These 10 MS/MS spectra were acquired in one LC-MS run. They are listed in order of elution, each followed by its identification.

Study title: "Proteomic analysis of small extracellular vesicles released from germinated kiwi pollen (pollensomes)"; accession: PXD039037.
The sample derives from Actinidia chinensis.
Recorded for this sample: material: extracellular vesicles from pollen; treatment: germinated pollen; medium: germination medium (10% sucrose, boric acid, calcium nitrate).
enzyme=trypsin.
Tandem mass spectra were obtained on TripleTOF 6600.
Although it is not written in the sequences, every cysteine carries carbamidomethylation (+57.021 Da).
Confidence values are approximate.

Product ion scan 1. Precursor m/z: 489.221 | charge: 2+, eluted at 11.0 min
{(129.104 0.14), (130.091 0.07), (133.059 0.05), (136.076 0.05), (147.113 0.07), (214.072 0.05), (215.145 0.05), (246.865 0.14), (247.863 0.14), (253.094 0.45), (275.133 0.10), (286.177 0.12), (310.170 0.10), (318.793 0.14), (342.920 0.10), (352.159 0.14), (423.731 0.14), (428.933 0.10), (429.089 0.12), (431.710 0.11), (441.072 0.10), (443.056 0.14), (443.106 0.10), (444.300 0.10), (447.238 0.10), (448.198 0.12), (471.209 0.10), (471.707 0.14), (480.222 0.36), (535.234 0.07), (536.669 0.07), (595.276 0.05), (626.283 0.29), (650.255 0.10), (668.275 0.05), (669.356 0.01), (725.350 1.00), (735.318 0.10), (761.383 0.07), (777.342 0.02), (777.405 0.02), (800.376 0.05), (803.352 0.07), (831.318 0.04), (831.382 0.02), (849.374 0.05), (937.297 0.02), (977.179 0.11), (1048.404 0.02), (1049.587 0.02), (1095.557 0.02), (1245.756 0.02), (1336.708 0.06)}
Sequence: DHVDSNYK
Reliability: very strong, 99%
Peaks accounted for:
| m/z | ion |
|---|---|
| 147.113 | y(1) |
| 626.283 | y(5) |
| 725.350 | y(6) |
| 431.710 | y(7)++ |
| 253.094 | b(2) |
| 352.159 | b(3) |
| 668.275 | b(6) |
| 831.318 | b(7) |
| 129.104 | y(1)-H2O |
| 650.255 | b(6)-H2O |
| 480.222 | parent-H2O++ |
| 136.076 | immonium Y |

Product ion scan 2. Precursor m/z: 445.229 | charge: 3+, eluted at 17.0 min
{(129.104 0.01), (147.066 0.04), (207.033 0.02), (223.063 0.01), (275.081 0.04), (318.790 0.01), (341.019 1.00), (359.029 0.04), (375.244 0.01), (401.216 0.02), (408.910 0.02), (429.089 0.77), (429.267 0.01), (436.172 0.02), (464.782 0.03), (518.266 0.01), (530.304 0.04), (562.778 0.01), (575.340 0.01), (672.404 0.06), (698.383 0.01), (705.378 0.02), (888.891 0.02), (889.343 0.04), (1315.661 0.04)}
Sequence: CNMAGKPTVVTR
Reliability: strong, 90%
Peaks accounted for:
| m/z | ion |
|---|---|
| 672.404 | y(6) |
| 429.267 | y(8)++ |
| 464.782 | y(9)++ |
| 530.304 | y(10)++ |
| 275.081 | b(2) |

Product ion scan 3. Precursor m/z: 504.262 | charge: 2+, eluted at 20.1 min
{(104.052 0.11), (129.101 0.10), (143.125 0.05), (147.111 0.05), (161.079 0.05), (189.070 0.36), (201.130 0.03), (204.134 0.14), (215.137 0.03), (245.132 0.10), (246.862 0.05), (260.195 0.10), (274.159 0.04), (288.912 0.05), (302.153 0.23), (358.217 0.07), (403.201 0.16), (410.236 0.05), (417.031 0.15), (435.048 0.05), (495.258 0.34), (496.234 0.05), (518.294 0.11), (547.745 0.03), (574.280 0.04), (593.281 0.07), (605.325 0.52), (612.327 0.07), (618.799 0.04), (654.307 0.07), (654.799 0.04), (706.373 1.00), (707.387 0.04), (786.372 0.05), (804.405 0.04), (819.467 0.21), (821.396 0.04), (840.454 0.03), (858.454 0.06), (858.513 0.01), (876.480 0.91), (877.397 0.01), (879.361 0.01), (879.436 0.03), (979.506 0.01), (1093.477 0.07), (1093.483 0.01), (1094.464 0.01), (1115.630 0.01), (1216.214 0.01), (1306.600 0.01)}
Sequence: MGLTSSQVGK
Reliability: very strong, 99%
Peaks accounted for:
| m/z | ion |
|---|---|
| 147.111 | y(1) |
| 204.134 | y(2) |
| 518.294 | y(5) |
| 605.325 | y(6) |
| 706.373 | y(7) |
| 819.467 | y(8) |
| 410.236 | y(8)++ |
| 876.480 | y(9) |
| 189.070 | b(2) |
| 302.153 | b(3) |
| 403.201 | b(4) |
| 804.405 | b(8) |
| 129.101 | y(1)-H2O |
| 858.454 | y(9)-H2O |
| 786.372 | b(8)-H2O |
| 274.159 | a(3) |
| 495.258 | parent-H2O++ |
| 215.137 | LT internal |
| 104.052 | immonium M |

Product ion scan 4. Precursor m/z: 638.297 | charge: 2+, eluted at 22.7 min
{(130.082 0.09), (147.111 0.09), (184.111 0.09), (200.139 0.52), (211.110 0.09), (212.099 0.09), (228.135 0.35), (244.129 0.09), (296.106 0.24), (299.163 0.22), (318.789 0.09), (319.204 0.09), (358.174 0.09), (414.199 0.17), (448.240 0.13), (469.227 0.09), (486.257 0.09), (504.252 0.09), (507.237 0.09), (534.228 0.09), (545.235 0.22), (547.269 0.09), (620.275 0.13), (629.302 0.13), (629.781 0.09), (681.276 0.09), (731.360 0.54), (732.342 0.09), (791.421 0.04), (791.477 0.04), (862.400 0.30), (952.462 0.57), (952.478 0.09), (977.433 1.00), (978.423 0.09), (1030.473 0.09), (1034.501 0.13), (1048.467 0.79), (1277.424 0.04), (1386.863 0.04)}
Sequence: NLADMPTDEAAK
Reliability: strong, 90%
Peaks accounted for:
| m/z | ion |
|---|---|
| 147.111 | y(1) |
| 731.360 | y(7) |
| 862.400 | y(8) |
| 977.433 | y(9) |
| 1048.467 | y(10) |
| 228.135 | b(2) |
| 414.199 | b(4) |
| 545.235 | b(5) |
| 211.110 | b(2)-NH3 |
| 200.139 | a(2) |
| 629.302 | parent-H2O++ |
| 629.781 | parent-NH3++ |

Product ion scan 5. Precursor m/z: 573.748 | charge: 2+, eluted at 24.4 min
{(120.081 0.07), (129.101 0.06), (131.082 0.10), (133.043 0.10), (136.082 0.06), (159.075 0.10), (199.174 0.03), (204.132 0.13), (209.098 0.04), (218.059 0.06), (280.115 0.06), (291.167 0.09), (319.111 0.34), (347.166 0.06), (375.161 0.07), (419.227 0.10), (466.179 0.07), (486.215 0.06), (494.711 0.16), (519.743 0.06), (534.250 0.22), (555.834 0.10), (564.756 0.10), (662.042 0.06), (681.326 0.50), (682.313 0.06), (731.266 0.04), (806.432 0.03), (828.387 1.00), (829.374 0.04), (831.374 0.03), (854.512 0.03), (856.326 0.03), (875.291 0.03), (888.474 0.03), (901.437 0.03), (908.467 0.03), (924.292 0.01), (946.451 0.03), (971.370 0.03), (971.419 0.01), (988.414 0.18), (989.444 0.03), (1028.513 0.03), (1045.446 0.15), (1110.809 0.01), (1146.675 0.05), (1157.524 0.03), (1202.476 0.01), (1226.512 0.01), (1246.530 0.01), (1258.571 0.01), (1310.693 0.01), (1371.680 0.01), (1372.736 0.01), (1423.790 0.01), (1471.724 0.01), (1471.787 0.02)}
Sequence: TGCFFDQSGK
Reliability: very strong, 99%
Peaks accounted for:
| m/z | ion |
|---|---|
| 204.132 | y(2) |
| 291.167 | y(3) |
| 419.227 | y(4) |
| 534.250 | y(5) |
| 681.326 | y(6) |
| 828.387 | y(7) |
| 988.414 | y(8) |
| 494.711 | y(8)++ |
| 1045.446 | y(9) |
| 159.075 | b(2) |
| 319.111 | b(3) |
| 466.179 | b(4) |
| 856.326 | b(7) |
| 129.101 | y(1)-H2O |
| 131.082 | a(2) |
| 218.059 | GC internal |
| 120.081 | immonium F |
| 133.043 | immonium C(cam) |

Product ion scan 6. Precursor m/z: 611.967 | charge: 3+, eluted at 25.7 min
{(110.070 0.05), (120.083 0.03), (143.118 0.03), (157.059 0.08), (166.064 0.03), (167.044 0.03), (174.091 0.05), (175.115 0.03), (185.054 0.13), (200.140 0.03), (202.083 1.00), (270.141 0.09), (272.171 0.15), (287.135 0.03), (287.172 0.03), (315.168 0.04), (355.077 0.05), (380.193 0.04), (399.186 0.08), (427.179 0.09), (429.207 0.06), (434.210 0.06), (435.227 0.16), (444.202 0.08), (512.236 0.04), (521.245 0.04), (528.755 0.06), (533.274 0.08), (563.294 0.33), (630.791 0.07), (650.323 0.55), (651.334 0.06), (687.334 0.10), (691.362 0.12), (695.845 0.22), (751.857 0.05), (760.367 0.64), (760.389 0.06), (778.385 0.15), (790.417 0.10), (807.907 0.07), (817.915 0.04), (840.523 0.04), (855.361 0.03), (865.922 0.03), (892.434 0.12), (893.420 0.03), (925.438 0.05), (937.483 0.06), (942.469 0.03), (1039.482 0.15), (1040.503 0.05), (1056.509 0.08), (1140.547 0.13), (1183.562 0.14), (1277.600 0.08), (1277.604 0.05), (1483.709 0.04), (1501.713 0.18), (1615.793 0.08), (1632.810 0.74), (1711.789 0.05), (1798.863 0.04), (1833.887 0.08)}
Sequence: SNIEIHTFNQSQYPR
Reliability: very strong, 99%
Peaks accounted for:
| m/z | ion |
|---|---|
| 272.171 | y(2) |
| 435.227 | y(3) |
| 563.294 | y(4) |
| 650.323 | y(5) |
| 778.385 | y(6) |
| 892.434 | y(7) |
| 1039.482 | y(8) |
| 1140.547 | y(9) |
| 1277.604 | y(10) |
| 695.845 | y(11)++ |
| 760.367 | y(12)++ |
| 1632.810 | y(13) |
| 202.083 | b(2) |
| 315.168 | b(3) |
| 444.202 | b(4) |
| 942.469 | b(8) |
| 1056.509 | b(9) |
| 528.755 | b(9)++ |
| 630.791 | y(10)-NH3++ |
| 687.334 | y(11)-NH3++ |
| 1501.713 | y(12)-H2O |
| 751.857 | y(12)-NH3++ |
| 1615.793 | y(13)-NH3 |
| 807.907 | y(13)-H2O++ |
| 185.054 | b(2)-NH3 |
| 427.179 | b(4)-NH3 |
| 925.438 | b(8)-NH3 |
| 287.172 | a(3) |
| 1833.887 | parent |
| 380.193 | EIH internal |
| 110.070 | immonium H |
| 120.083 | immonium F |

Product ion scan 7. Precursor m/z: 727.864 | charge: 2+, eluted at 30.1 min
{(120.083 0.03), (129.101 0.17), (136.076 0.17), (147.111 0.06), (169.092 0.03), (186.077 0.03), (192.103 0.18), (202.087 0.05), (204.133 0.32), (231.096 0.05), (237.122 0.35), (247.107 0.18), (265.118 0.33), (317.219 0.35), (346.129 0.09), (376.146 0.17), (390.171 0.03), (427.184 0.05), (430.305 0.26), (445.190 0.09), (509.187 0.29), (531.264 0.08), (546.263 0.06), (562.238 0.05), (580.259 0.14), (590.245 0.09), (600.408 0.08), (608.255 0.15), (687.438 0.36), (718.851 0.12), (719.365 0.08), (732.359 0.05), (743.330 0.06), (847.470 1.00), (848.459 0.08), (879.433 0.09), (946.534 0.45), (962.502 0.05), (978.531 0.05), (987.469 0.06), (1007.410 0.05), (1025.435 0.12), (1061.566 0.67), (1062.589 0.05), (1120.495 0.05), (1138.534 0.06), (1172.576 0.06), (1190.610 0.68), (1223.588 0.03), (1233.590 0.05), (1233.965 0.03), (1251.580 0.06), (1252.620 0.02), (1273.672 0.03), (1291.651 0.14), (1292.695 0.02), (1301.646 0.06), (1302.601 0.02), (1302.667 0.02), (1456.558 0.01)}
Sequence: YTEDVCSGIILGK
Reliability: very strong, 99%
Peaks accounted for:
| m/z | ion |
|---|---|
| 147.111 | y(1) |
| 204.133 | y(2) |
| 317.219 | y(3) |
| 430.305 | y(4) |
| 600.408 | y(6) |
| 687.438 | y(7) |
| 847.470 | y(8) |
| 946.534 | y(9) |
| 1061.566 | y(10) |
| 1190.610 | y(11) |
| 1291.651 | y(12) |
| 265.118 | b(2) |
| 509.187 | b(4) |
| 608.255 | b(5) |
| 1025.435 | b(9) |
| 1251.580 | b(11) |
| 129.101 | y(1)-H2O |
| 247.107 | b(2)-H2O |
| 376.146 | b(3)-H2O |
| 590.245 | b(5)-H2O |
| 1007.410 | b(9)-H2O |
| 1120.495 | b(10)-H2O |
| 1233.590 | b(11)-H2O |
| 237.122 | a(2) |
| 580.259 | a(5) |
| 1223.588 | a(11) |
| 718.851 | parent-H2O++ |
| 231.096 | TE internal |
| 445.190 | TEDV internal |
| 136.076 | immonium Y |

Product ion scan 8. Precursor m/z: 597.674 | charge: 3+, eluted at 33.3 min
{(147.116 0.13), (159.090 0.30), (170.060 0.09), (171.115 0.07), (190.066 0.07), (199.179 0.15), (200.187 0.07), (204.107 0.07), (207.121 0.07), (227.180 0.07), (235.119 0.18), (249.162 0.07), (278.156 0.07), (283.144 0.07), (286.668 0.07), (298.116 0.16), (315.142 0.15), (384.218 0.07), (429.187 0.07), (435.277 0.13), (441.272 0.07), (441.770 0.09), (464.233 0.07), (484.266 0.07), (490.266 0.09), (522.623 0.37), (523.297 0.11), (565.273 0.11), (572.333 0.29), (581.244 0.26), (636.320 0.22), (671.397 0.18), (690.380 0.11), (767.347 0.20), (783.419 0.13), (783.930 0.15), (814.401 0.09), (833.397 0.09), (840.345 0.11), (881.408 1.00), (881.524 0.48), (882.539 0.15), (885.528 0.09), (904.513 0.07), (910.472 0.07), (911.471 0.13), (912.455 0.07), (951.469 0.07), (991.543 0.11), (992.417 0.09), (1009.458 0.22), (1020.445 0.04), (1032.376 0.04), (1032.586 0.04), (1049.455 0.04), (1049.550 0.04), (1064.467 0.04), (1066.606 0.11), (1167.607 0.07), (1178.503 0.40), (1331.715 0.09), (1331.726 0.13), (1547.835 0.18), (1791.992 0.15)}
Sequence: LLPHTYGQPLVHFLR
Reliability: strong, 90%
Peaks accounted for:
| m/z | ion |
|---|---|
| 435.277 | y(3) |
| 572.333 | y(4) |
| 286.668 | y(4)++ |
| 671.397 | y(5) |
| 881.524 | y(7) |
| 441.272 | y(7)++ |
| 1066.606 | y(9) |
| 910.472 | b(8) |
| 278.156 | y(4)-NH3++ |
| 1547.835 | y(13)-NH3 |
| 199.179 | a(2) |

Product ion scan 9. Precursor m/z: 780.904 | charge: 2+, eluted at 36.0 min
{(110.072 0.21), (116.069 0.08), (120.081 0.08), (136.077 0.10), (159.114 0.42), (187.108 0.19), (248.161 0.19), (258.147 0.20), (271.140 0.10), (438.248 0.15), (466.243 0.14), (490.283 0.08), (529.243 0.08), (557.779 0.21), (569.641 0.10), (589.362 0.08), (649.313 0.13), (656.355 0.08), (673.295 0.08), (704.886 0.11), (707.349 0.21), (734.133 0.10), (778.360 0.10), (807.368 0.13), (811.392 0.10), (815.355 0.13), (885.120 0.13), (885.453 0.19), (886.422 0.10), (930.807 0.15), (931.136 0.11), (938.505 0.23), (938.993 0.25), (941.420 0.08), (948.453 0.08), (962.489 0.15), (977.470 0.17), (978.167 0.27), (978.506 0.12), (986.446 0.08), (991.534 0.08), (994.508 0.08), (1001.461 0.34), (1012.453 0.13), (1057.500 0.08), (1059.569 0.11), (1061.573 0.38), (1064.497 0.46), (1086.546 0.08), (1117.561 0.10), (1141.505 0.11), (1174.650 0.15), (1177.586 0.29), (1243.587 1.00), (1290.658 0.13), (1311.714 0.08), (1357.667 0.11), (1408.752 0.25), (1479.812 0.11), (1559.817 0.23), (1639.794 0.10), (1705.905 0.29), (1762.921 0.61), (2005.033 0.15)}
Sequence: AAQILSGIDLDSAMR
Reliability: strong, 90%
Peaks accounted for:
| m/z | ion |
|---|---|
| 807.368 | y(7) |
| 977.470 | y(9) |
| 1064.497 | y(10) |
| 1177.586 | y(11) |
| 1290.658 | y(12) |
| 271.140 | b(3) |

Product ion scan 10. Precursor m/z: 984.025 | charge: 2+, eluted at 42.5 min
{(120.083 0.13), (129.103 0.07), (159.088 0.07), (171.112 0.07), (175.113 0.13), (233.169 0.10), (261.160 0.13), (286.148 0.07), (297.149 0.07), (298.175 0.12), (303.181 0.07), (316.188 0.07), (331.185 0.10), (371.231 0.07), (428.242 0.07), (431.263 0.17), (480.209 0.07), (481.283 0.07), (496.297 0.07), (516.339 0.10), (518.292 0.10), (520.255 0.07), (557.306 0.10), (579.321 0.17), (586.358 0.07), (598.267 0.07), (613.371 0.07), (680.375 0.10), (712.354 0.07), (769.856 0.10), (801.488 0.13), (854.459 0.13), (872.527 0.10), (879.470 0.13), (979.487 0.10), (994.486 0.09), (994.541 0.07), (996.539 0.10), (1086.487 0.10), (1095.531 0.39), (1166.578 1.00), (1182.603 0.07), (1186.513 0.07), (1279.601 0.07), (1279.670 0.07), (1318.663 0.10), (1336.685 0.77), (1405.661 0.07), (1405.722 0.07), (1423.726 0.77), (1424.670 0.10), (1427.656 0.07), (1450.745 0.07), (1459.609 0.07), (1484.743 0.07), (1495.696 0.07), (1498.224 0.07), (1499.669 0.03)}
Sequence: IFIGLSGLATDAQTLYQR
Reliability: strong, 90%
Peaks accounted for:
| m/z | ion |
|---|---|
| 303.181 | y(2) |
| 579.321 | y(4) |
| 680.375 | y(5) |
| 879.470 | y(7) |
| 994.486 | y(8) |
| 1095.531 | y(9) |
| 1166.578 | y(10) |
| 1279.670 | y(11) |
| 1336.685 | y(12) |
| 1423.726 | y(13) |
| 712.354 | y(13)++ |
| 261.160 | b(2) |
| 431.263 | b(4) |
| 801.488 | b(8) |
| 872.527 | b(9) |
| 286.148 | y(2)-NH3 |
| 1318.663 | y(12)-H2O |
| 1405.722 | y(13)-H2O |
| 613.371 | b(6)-H2O |
| 233.169 | a(2) |
| 171.112 | IG internal |
| 371.231 | IGLS internal |
| 120.083 | immonium F |